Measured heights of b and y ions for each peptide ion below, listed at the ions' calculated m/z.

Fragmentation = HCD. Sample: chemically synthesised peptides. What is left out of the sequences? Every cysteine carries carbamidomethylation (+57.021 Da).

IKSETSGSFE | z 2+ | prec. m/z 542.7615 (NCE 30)
picco 148.060: 100 = y1
picco 242.186: 10 = b2
picco 295.129: 49 = y2
picco 329.218: 2 = b3
picco 382.161: 3 = y3
picco 395.701: 3 = b8++
picco 439.182: 3 = y4
picco 458.261: 4 = b4
picco 526.214: 4 = y5
picco 559.309: 7 = b5
picco 627.262: 5 = y6
picco 646.341: 4 = b6
picco 703.362: 7 = b7
picco 790.394: 34 = b8
picco 843.337: 3 = y8
picco 937.463: 17 = b9
picco 971.432: 9 = y9

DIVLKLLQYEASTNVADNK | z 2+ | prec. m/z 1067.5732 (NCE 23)
picco 147.113: 6 = y1
picco 229.118: 4 = b2
picco 261.156: 100 = y2
picco 328.187: 35 = b3
picco 376.183: 33 = y3
picco 441.271: 26 = b4
picco 447.220: 54 = y4
picco 546.288: 13 = y5
picco 569.366: 6 = b5
picco 660.331: 16 = y6
picco 682.450: 54 = b6
picco 761.379: 15 = y7
picco 795.534: 61 = b7
picco 847.441: 28 = y15++
picco 848.411: 43 = y8
picco 903.983: 30 = y16++
picco 919.448: 48 = y9
picco 923.592: 58 = b8
picco 953.518: 17 = y17++
picco 1010.060: 20 = y18++
picco 1048.491: 53 = y10
picco 1086.656: 26 = b9
picco 1211.554: 68 = y11
picco 1215.698: 34 = b10
picco 1286.735: 29 = b11
picco 1339.612: 43 = y12
picco 1373.767: 7 = b12
picco 1452.697: 31 = y13
picco 1565.781: 17 = y14
picco 1687.927: 13 = b15
picco 1873.991: 15 = b17

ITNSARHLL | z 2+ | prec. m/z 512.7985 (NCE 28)
picco 132.102: 2 = y1
picco 215.139: 28 = b2
picco 245.186: 11 = y2
picco 329.182: 2 = b3
picco 348.711: 2 = y6++
picco 382.245: 4 = y3
picco 390.709: 36 = b7++
picco 405.733: 25 = y7++
picco 416.214: 2 = b4
picco 447.251: 55 = b8++
picco 456.257: 100 = y8++
picco 538.346: 6 = y4
picco 609.383: 14 = y5
picco 643.352: 9 = b6
picco 696.415: 27 = y6
picco 780.411: 41 = b7
picco 810.458: 87 = y7
picco 893.495: 5 = b8
picco 911.506: 49 = y8

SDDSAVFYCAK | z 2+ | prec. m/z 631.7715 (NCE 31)
picco 147.113: 11 = y1
picco 203.066: 40 = b2
picco 218.150: 9 = y2
picco 318.093: 31 = b3
picco 378.181: 34 = y3
picco 405.125: 9 = b4
picco 476.162: 16 = b5
picco 541.244: 41 = y4
picco 688.312: 92 = y5
picco 787.381: 100 = y6
picco 858.418: 27 = y7
picco 945.450: 20 = y8
picco 1060.477: 19 = y9
picco 1175.504: 2 = y10

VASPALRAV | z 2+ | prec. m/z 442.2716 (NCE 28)
picco 118.086: 11 = y1
picco 171.113: 49 = b2
picco 189.123: 3 = y2
picco 258.145: 17 = b3
picco 313.703: 100 = y6++
picco 345.224: 5 = y3
picco 348.214: 25 = b7++
picco 357.219: 36 = y7++
picco 383.732: 10 = b8++
picco 458.309: 22 = y4
picco 529.346: 45 = y5
picco 626.398: 90 = y6
picco 713.430: 74 = y7
picco 766.457: 4 = b8
picco 784.468: 28 = y8

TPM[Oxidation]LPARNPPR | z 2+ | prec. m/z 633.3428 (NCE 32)
picco 175.119: 86 = y1
picco 199.108: 31 = b2
picco 346.143: 25 = b3
picco 369.224: 100 = y3
picco 404.233: 28 = y7++
picco 459.227: 25 = b4
picco 460.775: 42 = y8++
picco 483.267: 25 = y4
picco 582.819: 50 = y10++
picco 807.458: 50 = y7
picco 897.461: 50 = b8

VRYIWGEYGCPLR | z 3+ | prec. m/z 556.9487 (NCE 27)
picco 175.119: 9 = y1
picco 193.132: 3 = y3++
picco 256.177: 3 = b2
picco 273.147: 8 = y4++
picco 288.203: 2 = y2
picco 301.658: 2 = y5++
picco 359.705: 6 = b5++
picco 383.189: 26 = y6++
picco 385.256: 55 = y3
picco 388.216: 5 = b6++
picco 419.240: 3 = b3
picco 452.737: 6 = b7++
picco 532.324: 34 = b4
picco 534.269: 2 = b8++
picco 545.286: 27 = y4
picco 562.780: 4 = b9++
picco 569.261: 2 = y9++
picco 602.308: 100 = y5
picco 718.404: 28 = b5
picco 765.371: 58 = y6
picco 775.425: 28 = b6
picco 894.414: 8 = y7
picco 904.468: 70 = b7
picco 951.435: 16 = y8
picco 1067.531: 5 = b8
picco 1124.552: 5 = b9
picco 1284.583: 2 = b10

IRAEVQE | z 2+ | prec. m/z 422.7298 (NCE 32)
picco 148.060: 29 = y1
picco 235.640: 3 = b4++
picco 270.192: 5 = b2
picco 276.119: 2 = y2
picco 341.230: 3 = b3
picco 470.272: 100 = b4
picco 569.341: 54 = b5
picco 697.399: 19 = b6

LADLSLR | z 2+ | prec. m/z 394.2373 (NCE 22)
picco 175.119: 2 = y1
picco 185.128: 35 = b2
picco 288.203: 2 = y2
picco 300.155: 12 = b3
picco 375.235: 13 = y3
picco 488.319: 16 = y4
picco 603.346: 100 = y5
picco 674.383: 50 = y6

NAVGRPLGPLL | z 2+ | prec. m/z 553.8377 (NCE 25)
picco 132.102: 48 = y1
picco 186.087: 80 = b2
picco 245.186: 1 = y2
picco 285.156: 68 = b3
picco 342.177: 2 = b4
picco 342.239: 13 = y3
picco 383.222: 4 = b8++
picco 399.260: 14 = y4
picco 431.748: 27 = b9++
picco 461.298: 17 = y9++
picco 488.290: 24 = b10++
picco 496.816: 9 = y10++
picco 498.278: 15 = b5
picco 609.397: 12 = y6
picco 708.415: 13 = b7
picco 765.437: 18 = b8
picco 822.520: 100 = y8
picco 921.588: 68 = y9
picco 975.573: 6 = b10
picco 992.625: 2 = y10

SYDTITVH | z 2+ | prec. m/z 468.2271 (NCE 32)
picco 156.077: 100 = y1
picco 251.103: 28 = b2
picco 255.145: 34 = y2
picco 356.193: 34 = y3
picco 366.130: 8 = b3
picco 467.177: 2 = b4
picco 469.277: 13 = y4
picco 570.325: 19 = y5
picco 685.352: 49 = y6
picco 848.415: 1 = y7